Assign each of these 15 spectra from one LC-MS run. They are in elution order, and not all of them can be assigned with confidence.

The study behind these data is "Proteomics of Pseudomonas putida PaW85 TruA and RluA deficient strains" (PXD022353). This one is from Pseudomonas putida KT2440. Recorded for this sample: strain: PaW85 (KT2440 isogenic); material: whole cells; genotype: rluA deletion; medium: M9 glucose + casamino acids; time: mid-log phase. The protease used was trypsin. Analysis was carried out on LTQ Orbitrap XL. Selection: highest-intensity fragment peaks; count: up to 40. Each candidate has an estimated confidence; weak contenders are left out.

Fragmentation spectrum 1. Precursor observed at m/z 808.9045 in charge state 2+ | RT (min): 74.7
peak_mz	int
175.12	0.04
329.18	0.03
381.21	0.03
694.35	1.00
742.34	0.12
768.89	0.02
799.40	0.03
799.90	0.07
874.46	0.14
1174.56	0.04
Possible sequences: {"LDGRGQDSEEIIAGR isolated at M+1": 0.90}
Calculated mass: 1614.7962 Da | Matched intensity: 94% | Measured neutral mass: 1615.794 Da (M+1 peak)
Fragment ions: y1 at 175.12 | y13++ at 694.35 | b7 at 742.34 | prec-H2O++ at 799.40 | prec-H2O++ M+1 at 799.90 | y8 at 874.46 | y11 at 1174.56

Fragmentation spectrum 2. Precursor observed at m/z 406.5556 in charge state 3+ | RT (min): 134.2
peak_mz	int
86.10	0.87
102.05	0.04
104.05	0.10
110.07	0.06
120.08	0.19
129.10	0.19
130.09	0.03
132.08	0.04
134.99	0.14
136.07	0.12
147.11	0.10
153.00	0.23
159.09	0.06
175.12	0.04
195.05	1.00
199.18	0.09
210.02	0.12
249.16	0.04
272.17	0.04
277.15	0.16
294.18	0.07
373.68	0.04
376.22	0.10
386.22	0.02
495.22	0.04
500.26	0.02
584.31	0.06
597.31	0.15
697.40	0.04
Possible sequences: {"YLVLMPNNPR isolated at M+1": 0.99}
Calculated mass: 1215.6434 Da | Matched intensity: 39% | Measured neutral mass: 1216.645 Da (M+1 peak)
Fragment ions: immonium L/I at 86.10 | immonium M at 104.05 | immonium Y at 136.07 | y1 at 175.12 | a2 at 249.16 | y2 at 272.17 | b2 at 277.15 | b3 at 376.22 | y3 at 386.22 | y4 at 500.26 | y5 at 597.31

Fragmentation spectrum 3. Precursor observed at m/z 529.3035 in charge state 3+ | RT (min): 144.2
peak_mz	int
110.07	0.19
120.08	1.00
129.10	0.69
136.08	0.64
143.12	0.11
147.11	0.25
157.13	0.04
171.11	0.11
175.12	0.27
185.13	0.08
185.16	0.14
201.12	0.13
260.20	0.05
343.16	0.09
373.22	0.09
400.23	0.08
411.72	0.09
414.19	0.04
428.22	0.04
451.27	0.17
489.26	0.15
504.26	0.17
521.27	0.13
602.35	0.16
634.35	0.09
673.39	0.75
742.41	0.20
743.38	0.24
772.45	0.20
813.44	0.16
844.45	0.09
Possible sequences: {"GKIDLSQAVALNDIK isolated at M+1": 0.99}
Calculated mass: 1583.8883 Da | Matched intensity: 41% | Measured neutral mass: 1584.889 Da (M+1 peak)
Fragment ions: y1-H2O at 129.10 | y1 at 147.11 | y2 at 260.20 | LND internal at 343.16 | y4 at 489.26 | y5 at 602.35 | y6 at 673.39 | b7 at 742.41 | y7 at 772.45 | b8 at 813.44

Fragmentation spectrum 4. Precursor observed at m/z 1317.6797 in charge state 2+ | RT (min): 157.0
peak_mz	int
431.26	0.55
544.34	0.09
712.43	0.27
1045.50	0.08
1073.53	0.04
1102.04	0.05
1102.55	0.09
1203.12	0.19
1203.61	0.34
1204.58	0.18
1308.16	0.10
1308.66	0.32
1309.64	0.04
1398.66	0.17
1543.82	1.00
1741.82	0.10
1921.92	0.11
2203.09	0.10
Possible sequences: {"TLLLTHNVETLGHMSC[Carbamidomethyl]NPAIGGIGK isolated at M+1": 0.90}
Calculated mass: 2632.3465 Da | Matched intensity: 56% | Measured neutral mass: 2633.345 Da (M+1 peak)
Fragment ions: y5 at 431.26 | y6 at 544.34 | y8 at 712.43 | b19++ at 1045.50 | y11 at 1073.53 | b20++ at 1102.04 | y12 at 1204.58 | prec-H2O++ at 1308.16 | prec-NH3++ at 1308.66 | y14 at 1398.66 | y17 at 1741.82 | b17 at 1921.92 | b20 at 2203.09

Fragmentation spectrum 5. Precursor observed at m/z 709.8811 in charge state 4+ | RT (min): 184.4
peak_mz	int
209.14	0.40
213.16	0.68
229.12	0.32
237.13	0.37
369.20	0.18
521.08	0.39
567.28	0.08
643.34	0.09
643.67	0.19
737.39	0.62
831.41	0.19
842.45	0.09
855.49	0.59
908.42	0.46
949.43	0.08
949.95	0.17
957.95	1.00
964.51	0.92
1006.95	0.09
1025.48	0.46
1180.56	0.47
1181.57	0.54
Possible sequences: {"QNPQVVAVAPFTQMQGLLTHDGKVQK isolated at M+2": 0.60}
Measured neutral mass: 2835.495 Da (M+2 peak)
Fragment ions: y17+++ at 643.34 | y17+++ M+1 at 643.67 | b7 at 737.39 | y15++ at 842.45 | y17++ at 964.51

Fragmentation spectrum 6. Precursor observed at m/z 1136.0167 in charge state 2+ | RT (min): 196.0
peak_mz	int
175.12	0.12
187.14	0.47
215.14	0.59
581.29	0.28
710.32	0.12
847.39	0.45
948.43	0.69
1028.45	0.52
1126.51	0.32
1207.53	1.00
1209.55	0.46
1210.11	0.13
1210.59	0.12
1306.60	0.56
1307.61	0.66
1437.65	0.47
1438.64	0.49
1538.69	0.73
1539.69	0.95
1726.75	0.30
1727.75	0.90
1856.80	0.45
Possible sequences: {"TLAQEGMTMVC[Carbamidomethyl]VTHEMGFAR isolated at M+2": 0.98}
Calculated mass: 2268.0160 Da | Matched intensity: 80% | Measured neutral mass: 2270.019 Da (M+2 peak)
Fragment ions: y1 at 175.12 | a2 at 187.14 | b2 at 215.14 | y5 at 581.29 | y6 at 710.32 | y7 at 847.39 | y8 at 948.43 | prec-NH3++ at 1126.51 | y10 at 1207.53 | y11 at 1306.60 | y11 M+1 at 1307.61 | y12 at 1437.65 | y13 at 1538.69 | y13 M+1 at 1539.69 | y15 at 1726.75 | y15 M+1 at 1727.75

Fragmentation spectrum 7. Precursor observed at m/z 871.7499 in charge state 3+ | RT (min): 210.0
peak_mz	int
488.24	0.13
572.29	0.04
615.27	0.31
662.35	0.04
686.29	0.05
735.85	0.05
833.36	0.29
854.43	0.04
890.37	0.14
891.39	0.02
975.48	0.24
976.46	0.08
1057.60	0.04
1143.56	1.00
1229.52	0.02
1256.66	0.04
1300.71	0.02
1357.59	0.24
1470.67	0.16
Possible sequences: {"C[Pyro-carbamidomethyl]SRGELFGPGNAQLPAPNMLMVDR": 0.35}
Measured neutral mass: 2612.228 Da
Fragment ions: y8++ at 488.24 | y10++ at 572.29 | b12++ at 615.27 | b6 at 686.29 | b14++ at 735.85 | b7 at 833.36 | b8 at 890.37 | y8 at 975.48 | y10 at 1143.56 | b12 at 1229.52 | y11 at 1256.66 | b13 at 1357.59 | b14 at 1470.67

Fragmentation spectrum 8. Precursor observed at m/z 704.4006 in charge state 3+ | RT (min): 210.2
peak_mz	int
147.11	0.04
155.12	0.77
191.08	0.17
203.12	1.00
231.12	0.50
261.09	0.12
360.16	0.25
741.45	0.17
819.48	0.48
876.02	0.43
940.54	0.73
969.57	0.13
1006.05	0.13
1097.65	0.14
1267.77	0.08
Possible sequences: {"VMELGAELGIKVEPALEALK isolated at M+1": 0.90}
Calculated mass: 2109.1755 Da | Matched intensity: 82% | Measured neutral mass: 2110.180 Da (M+1 peak)
Fragment ions: y1 at 147.11 | a2 at 203.12 | b2 at 231.12 | ME internal at 261.09 | b3 at 360.16 | y7 at 741.45 | y16++ at 819.48 | y17++ at 876.02 | y18++ at 940.54 | y9 at 969.57 | y19++ at 1006.05 | y10 at 1097.65 | y12 at 1267.77

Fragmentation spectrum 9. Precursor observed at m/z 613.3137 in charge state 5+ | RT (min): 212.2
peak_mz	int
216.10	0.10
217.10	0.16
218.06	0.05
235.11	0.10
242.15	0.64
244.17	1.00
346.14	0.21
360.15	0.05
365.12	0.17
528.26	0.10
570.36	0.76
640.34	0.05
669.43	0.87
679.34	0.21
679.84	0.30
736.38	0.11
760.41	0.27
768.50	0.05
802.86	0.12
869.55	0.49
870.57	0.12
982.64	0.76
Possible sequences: {"FSEPDVDDKGNITEGLVFSNEVVGGVIPK isolated at M+1": 0.60}
Measured neutral mass: 3061.532 Da (M+1 peak)
Fragment ions: b2-H2O at 217.10 | b2 at 235.11 | y2 at 244.17 | b3-H2O at 346.14 | y6 at 570.36 | y7 at 669.43 | y8 at 768.50 | b15++ at 802.86

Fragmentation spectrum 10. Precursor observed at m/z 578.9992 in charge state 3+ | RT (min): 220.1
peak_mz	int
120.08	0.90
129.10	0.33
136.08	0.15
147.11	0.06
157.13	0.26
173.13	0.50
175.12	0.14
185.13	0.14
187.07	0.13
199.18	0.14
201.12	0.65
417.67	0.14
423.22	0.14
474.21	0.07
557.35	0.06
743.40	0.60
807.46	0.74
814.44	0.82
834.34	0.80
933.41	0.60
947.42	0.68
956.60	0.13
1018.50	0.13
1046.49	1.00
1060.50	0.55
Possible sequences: {"RISSLEGALGTLLFEK isolated at M+1": 0.90}
Calculated mass: 1732.9723 Da | Matched intensity: 37% | Measured neutral mass: 1733.976 Da (M+1 peak)
Fragment ions: immonium F at 120.08 | y1-H2O at 129.10 | y1 at 147.11 | y3 at 423.22 | b5 at 557.35 | b7 at 743.40 | y7 at 807.46 | b8 at 814.44

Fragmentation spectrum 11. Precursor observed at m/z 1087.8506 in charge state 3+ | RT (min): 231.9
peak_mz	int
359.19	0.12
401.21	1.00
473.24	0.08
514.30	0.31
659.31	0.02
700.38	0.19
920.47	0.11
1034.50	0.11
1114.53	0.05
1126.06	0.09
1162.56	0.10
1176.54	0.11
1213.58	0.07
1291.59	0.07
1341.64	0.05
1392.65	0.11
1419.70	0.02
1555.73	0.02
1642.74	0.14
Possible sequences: {"LASLDQDGWQVQYLSYTEQNGYWLPER isolated at M+2": 0.99}
Calculated mass: 3258.5258 Da | Matched intensity: 80% | Measured neutral mass: 3260.530 Da (M+2 peak)
Fragment ions: y3 at 401.21 | y4 at 514.30 | y5 at 700.38 | y7 at 920.47 | y8 at 1034.50 | y9 at 1162.56 | b11 at 1213.58 | b12 at 1341.64 | y11 at 1392.65 | y12 at 1555.73 | y13 at 1642.74

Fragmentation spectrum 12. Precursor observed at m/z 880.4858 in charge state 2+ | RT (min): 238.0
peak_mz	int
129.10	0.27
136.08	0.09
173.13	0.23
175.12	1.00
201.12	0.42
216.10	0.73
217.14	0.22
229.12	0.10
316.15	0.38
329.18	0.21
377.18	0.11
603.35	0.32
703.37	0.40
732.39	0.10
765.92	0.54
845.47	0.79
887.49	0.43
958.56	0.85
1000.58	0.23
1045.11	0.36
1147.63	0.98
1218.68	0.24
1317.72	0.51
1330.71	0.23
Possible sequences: {"IDSLDEKILELISDR isolated at M+1": 0.90}
Calculated mass: 1757.9411 Da | Matched intensity: 50% | Measured neutral mass: 1758.957 Da (M+1 peak)
Fragment ions: y1 at 175.12 | a2 at 201.12 | b2 at 229.12 | b3 at 316.15 | y3 at 377.18 | y5 at 603.35 | y6 at 732.39 | y13++ at 765.92 | y7 at 845.47 | y8 at 958.56 | y11 at 1330.71

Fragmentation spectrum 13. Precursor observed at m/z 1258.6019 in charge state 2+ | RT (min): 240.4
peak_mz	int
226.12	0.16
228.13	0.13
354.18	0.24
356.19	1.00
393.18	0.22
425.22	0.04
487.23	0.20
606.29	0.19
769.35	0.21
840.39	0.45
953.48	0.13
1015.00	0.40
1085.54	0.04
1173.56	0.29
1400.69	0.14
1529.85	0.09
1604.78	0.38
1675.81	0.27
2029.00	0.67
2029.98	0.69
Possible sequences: {"NLQMPQQAGFNLGYIAYNVMDK isolated at M+1": 0.85}
Calculated mass: 2514.2036 Da | Matched intensity: 86% | Measured neutral mass: 2515.189 Da (M+1 peak)
Fragment ions: PQ internal at 226.12 | b2 at 228.13 | PQQ internal at 354.18 | b3 at 356.19 | y3 at 393.18 | PQQA internal at 425.22 | b4 at 487.23 | y5 at 606.29 | y6 at 769.35 | b7 at 840.39 | y8 at 953.48 | y18++ at 1015.00 | y10 at 1173.56 | y12 at 1400.69 | y14 at 1604.78 | b15 at 1675.81 | y18 at 2029.00

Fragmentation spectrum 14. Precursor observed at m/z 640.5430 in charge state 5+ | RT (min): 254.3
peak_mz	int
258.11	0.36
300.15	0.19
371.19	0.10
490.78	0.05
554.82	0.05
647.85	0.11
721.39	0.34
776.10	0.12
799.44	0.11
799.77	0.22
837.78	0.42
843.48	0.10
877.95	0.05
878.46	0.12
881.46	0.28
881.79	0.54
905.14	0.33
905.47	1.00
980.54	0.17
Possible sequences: {"LGEALAMDATVEKIAELFADKHHTLFLGR isolated at M+2": 0.70, "LGEALAM[Oxidation]DGVVEKIAELFADKHHTLFLGR isolated at M+2": 0.10}
Measured neutral mass: 3197.679 Da (M+2 peak)
Fragment ions (first sequence): GEA internal at 258.11 | b3 at 300.15 | b4 at 371.19 | y8++ at 490.78 | y9++ at 554.82 | y11++ at 647.85 | y12++ at 721.39 | y21+++ at 799.44 | y21+++ M+1 at 799.77 | y22+++ at 837.78 | y7 at 843.48 | y15++ at 877.95 | b17++ at 878.46 | y23+++ at 881.46 | y23+++ M+1 at 881.79 | y24+++ at 905.14 | y24+++ M+1 at 905.47 | y8 at 980.54

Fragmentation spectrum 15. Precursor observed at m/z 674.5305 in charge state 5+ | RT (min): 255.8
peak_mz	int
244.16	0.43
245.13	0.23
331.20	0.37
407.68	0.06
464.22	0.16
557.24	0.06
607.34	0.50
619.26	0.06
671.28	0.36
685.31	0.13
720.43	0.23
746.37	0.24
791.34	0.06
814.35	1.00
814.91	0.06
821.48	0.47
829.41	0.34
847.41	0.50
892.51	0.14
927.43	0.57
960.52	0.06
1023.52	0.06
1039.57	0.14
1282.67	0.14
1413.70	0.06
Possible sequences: {"GHGFSAQELLGGDPAMAAPFMGGEFATIYLSPK isolated at M+1": 0.90}
Calculated mass: 3366.6053 Da | Matched intensity: 79% | Measured neutral mass: 3367.616 Da (M+1 peak)
Fragment ions: y2 at 244.16 | PF internal at 245.13 | y3 at 331.20 | b8++ at 407.68 | b9++ at 464.22 | b6 at 557.24 | y5 at 607.34 | PFMGGE internal at 619.26 | b7 at 685.31 | y6 at 720.43 | b8 at 814.35 | y7 at 821.48 | y15++ at 829.41 | y8 at 892.51 | b9 at 927.43 | y9 at 1039.57 | y12 at 1282.67 | y13 at 1413.70